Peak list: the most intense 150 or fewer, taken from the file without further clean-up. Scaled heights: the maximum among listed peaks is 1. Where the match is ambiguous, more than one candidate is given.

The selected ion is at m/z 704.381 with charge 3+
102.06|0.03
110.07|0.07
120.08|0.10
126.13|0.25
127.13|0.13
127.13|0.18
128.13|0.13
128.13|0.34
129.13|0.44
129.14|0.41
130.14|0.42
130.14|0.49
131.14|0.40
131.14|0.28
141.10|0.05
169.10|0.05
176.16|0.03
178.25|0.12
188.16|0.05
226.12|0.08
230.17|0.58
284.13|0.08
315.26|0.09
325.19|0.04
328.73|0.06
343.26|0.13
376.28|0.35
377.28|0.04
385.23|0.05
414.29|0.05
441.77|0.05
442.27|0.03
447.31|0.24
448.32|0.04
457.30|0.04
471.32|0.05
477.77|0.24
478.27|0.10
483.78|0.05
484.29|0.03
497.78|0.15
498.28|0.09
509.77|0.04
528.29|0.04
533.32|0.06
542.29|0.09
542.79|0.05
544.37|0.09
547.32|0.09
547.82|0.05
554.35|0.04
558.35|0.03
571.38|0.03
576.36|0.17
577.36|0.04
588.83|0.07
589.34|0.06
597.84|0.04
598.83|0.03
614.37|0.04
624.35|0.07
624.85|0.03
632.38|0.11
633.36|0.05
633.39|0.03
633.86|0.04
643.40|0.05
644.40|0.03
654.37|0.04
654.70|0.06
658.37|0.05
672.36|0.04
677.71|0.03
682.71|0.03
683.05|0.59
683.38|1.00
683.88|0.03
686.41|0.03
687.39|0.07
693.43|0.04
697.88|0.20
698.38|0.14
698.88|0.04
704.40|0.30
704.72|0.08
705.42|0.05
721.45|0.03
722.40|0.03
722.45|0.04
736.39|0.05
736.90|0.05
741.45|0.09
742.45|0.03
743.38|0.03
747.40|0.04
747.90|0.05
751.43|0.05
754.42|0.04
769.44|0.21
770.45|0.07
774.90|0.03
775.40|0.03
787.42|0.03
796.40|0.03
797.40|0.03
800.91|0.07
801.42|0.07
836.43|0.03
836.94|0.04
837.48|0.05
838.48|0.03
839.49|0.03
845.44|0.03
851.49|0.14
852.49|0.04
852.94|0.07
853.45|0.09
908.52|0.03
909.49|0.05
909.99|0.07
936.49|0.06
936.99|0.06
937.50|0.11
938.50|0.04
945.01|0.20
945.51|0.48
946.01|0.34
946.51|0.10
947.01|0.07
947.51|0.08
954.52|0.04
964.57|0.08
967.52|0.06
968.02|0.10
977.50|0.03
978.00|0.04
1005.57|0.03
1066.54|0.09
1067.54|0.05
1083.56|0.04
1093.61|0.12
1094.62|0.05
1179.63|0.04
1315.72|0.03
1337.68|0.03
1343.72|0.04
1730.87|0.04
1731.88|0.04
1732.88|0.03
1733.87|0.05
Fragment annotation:
ion	m/z
y1 +K(+229.16)	376.28
y2 +A	447.31
y3 +E	576.36
y5 +FQ	851.49
y6 +L	964.57
y7 +E	1093.61
y9 +ED	1337.68
y10++ +R	747.40
b1 +(+229.16)-L	343.26
b2 +A	414.29
b3 +G	471.32
b7++	509.77
y3-H2O	558.35
y4-H2O	686.41
y4-NH3	687.39
b4-CH4SO	554.35
b7-CH4SO	954.52
b8-CH4SO	1083.56
b10-CH4SO	1343.72
a1	315.26
p-CH4SO+++	683.05
imm. E	102.06
imm. F	120.08
intact tag	230.17
reporter ion	126.13
reporter ion	127.13
reporter ion	127.13
reporter ion	128.13
reporter ion	128.13
reporter ion	129.13
reporter ion	129.14
reporter ion	130.14
reporter ion	130.14
reporter ion	131.14
reporter ion	131.14
y1 iso1	377.28
y2 iso1	448.32
y3 iso1	577.36
p-CH4SO+++ iso1	683.38
y10++ iso1	747.90
y5 iso1	852.49
y7 iso1	1094.62
Best match: (+229.16)-LAGM(+15.99)REDELFQEAK(+229.16)
Certainty: very strong
Runners-up: none close
Chemical formula: C86[13C]8H153N21[15N]2O29S
Calculated monoisotopic mass: 2110.1134 Da
Protein match: Pyridoxal 5'-phosphate synthase subunit PdxS (pdxS, B8FZR3)
Residues whose order the peaks leave open: E6-D7, F10-Q11

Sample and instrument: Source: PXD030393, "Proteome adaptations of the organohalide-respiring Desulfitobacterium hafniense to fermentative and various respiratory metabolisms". Sampled organism(s): Desulfitobacterium hafniense DCB-2. Sample details: strain: DCB-2; material: cells; extract: OFF-Gel peptide fraction; fraction: 02. Digestion enzyme: trypsin. Data were collected with HCD fragmentation on Orbitrap Fusion Lumos.